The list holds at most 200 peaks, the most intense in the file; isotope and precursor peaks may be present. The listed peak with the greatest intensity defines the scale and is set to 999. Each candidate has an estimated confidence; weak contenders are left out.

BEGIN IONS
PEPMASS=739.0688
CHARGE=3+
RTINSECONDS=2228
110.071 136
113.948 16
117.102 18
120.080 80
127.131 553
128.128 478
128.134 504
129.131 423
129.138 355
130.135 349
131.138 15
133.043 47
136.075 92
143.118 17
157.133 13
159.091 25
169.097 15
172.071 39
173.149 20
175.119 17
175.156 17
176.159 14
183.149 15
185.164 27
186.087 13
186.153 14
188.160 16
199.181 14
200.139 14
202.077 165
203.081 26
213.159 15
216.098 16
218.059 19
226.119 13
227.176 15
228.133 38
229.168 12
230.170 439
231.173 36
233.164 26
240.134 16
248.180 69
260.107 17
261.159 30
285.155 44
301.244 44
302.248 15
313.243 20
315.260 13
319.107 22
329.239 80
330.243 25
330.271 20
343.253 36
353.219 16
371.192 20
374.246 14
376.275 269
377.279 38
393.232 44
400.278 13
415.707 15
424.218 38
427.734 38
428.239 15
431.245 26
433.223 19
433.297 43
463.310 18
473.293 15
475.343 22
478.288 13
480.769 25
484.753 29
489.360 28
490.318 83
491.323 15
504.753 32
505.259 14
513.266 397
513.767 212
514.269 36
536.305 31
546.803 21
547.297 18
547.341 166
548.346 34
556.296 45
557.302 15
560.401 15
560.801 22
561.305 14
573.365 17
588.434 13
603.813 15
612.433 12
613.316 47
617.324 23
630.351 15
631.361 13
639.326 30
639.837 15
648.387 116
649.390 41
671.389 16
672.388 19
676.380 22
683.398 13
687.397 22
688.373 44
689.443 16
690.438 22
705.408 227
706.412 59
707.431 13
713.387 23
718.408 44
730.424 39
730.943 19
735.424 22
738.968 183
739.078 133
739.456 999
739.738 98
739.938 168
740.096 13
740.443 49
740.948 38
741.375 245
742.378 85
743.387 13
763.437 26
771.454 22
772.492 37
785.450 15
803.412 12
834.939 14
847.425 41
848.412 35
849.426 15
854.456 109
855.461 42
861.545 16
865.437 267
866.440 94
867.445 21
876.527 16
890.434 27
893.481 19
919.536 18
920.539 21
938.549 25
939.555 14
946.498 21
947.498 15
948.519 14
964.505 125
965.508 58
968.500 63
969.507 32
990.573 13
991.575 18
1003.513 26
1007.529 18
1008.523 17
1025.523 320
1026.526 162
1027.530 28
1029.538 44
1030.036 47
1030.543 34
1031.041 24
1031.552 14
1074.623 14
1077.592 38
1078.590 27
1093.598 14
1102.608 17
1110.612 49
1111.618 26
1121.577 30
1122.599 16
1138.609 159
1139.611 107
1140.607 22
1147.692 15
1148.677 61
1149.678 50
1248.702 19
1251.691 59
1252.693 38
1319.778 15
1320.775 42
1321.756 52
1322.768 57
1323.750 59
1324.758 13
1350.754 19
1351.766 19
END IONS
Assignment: (tmt)-YYGQLNGLLVC(cam)GTGNK(tmt)
Match confidence: 99%
Modified residues: a TMT 6/10/11-plex tag on the N-terminus, carbamidomethylation on C11 and a TMT 6/10/11-plex tag on K16
Chemical formula: C93[13C]8H161N23[15N]2O28S
Calculated mass: 2214.1873 Da
Mass error: -1.2 ppm
Bond coverage: 15 of 15
Assigned peaks:
127.13,reporter ion
128.13,reporter ion
128.13,reporter ion
230.17,cleaved tag
129.13,reporter ion
129.14,reporter ion
130.14,reporter ion
1025.52,b7
376.28,y1
865.44,y6
741.38,b4
705.41,y5
547.34,y3
1026.53,b7 isotope
1138.61,b8
964.51,y7
648.39,y4
854.46,b5
1139.61,b8 isotope
866.44,y6 isotope
136.08,imm Y
742.38,b4 isotope
490.32,y2
968.50,b6
706.41,y5 isotope
1251.69,b9
965.51,y7 isotope
1322.77,a10
1110.61,a8
613.32,b3
133.04,imm C(cam)
556.30,b2
393.23,b1
285.16,internal LNG
855.46,b5 isotope
847.43,y6-H2O
649.39,y4 isotope
172.07,internal NG
1252.69,b9 isotope
1077.59,y8
228.13,internal LN
377.28,y1 isotope
424.22,y6-H2O++
231.17,cleaved tag isotope
848.41,y6-NH3
548.35,y3 isotope
969.51,b6 isotope
1121.58,b8-NH3
1027.53,b7 2nd isotope
185.16,internal LV-CO
1078.59,y8 isotope
1111.62,a8 isotope
319.11,internal C(cam)GT
1140.61,b8 2nd isotope
687.40,y5-H2O
946.50,y7-H2O
867.45,y6 2nd isotope
218.06,internal C(cam)G
1350.75,b10
1351.77,b10 isotope
433.22,y6++
260.11,internal VC(cam)
216.10,internal GTG
227.18,internal LL
131.14,reporter ion
213.16,internal LV
473.29,y2-NH3
947.50,y7-H2O isotope
557.30,b2 isotope
491.32,y2 isotope
200.14,internal LN-CO
199.18,internal LL-CO
743.39,b4 2nd isotope
186.09,internal GQ

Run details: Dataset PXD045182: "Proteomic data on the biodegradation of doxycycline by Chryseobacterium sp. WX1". Sampled organism(s): Chryseobacterium sp. P567. The proteins were cleaved with trypsin. Setup: Orbitrap Exploris 480, HCD.